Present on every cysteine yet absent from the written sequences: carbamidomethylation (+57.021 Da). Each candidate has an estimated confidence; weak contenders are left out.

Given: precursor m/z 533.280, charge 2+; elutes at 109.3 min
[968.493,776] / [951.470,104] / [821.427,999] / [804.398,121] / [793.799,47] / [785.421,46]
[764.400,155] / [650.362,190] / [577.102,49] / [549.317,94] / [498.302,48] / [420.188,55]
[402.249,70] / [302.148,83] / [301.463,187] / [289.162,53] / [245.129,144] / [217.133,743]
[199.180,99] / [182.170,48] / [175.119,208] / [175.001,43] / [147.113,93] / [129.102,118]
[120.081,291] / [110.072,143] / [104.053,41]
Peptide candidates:
* PFGNTFLNR [0.99]
Modified residues: none
Formula: C49H72N14O13
Calculated mass: 1064.5403 Da
Backbone bonds with an ion: 8 of 8
Precursor neutral mass: 1064.545 Da
Specificity: one end was not made by the enzyme
Order not shown by the fragments: none
Assigned peaks: 821.427 y7, 968.493 y8, 217.133 a2, 120.081 immonium F, 175.119 y1, 650.362 y5, 764.400 y6, 245.129 b2, 804.398 y7-NH3, 951.470 y8-NH3, 549.317 y4, 302.148 b3, 402.249 y3, 420.188 int FGNT, 289.162 y2

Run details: The sample was sourced from Sus scrofa domesticus. Proteins were digested with trypsin. How were the spectra acquired? On Q Exactive HF, using HCD.